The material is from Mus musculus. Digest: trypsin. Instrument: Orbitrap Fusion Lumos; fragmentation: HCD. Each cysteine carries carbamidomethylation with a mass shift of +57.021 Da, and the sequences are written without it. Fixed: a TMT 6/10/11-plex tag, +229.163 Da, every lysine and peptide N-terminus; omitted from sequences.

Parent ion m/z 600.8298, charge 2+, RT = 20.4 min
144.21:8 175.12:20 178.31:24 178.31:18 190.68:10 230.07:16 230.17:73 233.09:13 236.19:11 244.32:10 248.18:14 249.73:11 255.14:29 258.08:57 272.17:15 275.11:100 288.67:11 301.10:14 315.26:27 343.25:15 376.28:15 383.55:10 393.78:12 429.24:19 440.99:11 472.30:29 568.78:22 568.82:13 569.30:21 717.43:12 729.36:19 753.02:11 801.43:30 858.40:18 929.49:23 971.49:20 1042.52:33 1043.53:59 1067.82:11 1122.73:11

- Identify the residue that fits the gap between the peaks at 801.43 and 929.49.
  The interval measures 128.06 and matches glutamine (Q), residue mass 128.06.

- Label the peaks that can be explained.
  [(175.12, "y1"), (230.17, "intact tag"), (255.14, "y2-NH3"), (272.17, "y2"), (315.26, "a1"), (343.25, "b1"), (472.30, "b2"), (729.36, "y6"), (801.43, "b5"), (858.40, "y7"), (929.49, "b6")]

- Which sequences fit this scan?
  LEQNSQPR (95%)

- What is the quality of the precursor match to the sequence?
  The calculated value is m/z 600.8303, and the resulting error is -0.9 ppm.

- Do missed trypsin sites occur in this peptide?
  The peptide contains none.

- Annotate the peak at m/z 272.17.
  What appears at m/z 272.17 is y2, namely the last 2 residues (PR), charge 1+.